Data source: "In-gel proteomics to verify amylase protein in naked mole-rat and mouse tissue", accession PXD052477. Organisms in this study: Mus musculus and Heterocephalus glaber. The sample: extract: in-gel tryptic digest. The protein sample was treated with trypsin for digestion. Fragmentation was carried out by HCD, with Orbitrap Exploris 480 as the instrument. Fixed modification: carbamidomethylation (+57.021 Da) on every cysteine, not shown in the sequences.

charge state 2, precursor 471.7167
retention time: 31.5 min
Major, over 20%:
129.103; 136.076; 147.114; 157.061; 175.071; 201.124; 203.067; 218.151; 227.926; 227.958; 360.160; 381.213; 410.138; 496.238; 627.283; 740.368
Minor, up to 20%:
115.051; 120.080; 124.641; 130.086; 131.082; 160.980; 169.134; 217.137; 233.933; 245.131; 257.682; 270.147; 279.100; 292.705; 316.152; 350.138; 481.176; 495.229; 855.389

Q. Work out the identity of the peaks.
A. 129.103 y1-H2O | 130.086 y1-NH3 | 136.076 Y immonium | 147.114 y1 | 175.071 a2 | 201.124 y2-NH3 | 203.067 b2 | 217.137 internal LM-CO | 218.151 y2 | 245.131 internal LM | 279.100 internal DY | 316.152 b3 | 350.138 internal DYA | 360.160 internal DLM | 381.213 y3 | 410.138 internal MDY | 481.176 internal MDYA | 496.238 y4 | 627.283 y5 | 740.368 y6 | 855.389 y7

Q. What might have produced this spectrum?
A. SDLMDYAK
ID confidence: 99%

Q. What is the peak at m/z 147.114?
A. The peak at m/z 147.114 belongs to y1, i.e. the last residue (K), charge 1+.

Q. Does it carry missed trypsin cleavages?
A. The peptide contains none.